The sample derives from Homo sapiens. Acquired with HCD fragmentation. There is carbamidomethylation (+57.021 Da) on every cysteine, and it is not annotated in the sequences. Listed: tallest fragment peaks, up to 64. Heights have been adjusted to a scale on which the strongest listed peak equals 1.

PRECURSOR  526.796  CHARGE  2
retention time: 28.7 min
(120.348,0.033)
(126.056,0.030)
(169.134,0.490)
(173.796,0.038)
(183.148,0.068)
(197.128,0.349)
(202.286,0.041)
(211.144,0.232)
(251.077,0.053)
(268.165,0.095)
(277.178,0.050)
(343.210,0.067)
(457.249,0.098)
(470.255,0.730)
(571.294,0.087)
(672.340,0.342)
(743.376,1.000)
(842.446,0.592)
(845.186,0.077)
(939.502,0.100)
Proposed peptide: IPVATNNPAR [0.99]
Modified residues: none | Monoisotopic mass: 1051.5774 Da | Intensity explained: 93%
Interpreted peaks: y3 = 343.210 | y4 = 457.249 | y5 = 571.294 | y6 = 672.340 | y7 = 743.376 | y8 = 842.446 | y9 = 939.502 | y9(2+) = 470.255 | b2 = 211.144 | a2 = 183.148 | internal-PV-28 = 169.134 | internal-PV = 197.128 | internal-PVA = 268.165